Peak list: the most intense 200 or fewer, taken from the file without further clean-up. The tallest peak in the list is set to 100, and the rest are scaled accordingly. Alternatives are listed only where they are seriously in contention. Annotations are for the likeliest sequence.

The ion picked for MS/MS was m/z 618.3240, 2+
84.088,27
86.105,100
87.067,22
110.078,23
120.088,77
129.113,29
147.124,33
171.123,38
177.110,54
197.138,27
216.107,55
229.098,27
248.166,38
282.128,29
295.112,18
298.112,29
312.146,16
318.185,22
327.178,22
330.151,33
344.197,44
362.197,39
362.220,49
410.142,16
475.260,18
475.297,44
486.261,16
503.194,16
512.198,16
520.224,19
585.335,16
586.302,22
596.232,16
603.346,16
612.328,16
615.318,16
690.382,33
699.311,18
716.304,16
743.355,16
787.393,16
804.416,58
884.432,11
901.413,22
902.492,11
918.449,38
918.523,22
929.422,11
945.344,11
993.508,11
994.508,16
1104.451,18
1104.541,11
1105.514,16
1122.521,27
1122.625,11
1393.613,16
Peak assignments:
362.197	y3
603.346	y5
690.382	y6
804.416	y7
918.449	y8
318.185	b3
344.197	y3-H2O
585.335	y5-H2O
787.393	y7-NH3
1104.541	y10-H2O
1105.514	y10-NH3
743.355	b7-H2O
Interpretation: IGFNNSQINTK, probability 99%
Mods: none | Formula: C53H86N16O18 | Calculated monoisotopic mass: 1234.6306 Da | Backbone bonds with an ion: 5 of 10 | Observed mass: 1234.633 Da

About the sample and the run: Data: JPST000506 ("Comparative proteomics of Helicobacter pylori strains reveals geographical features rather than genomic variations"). Sample conditions: organism: Helicobacter pylori. Protease: trypsin.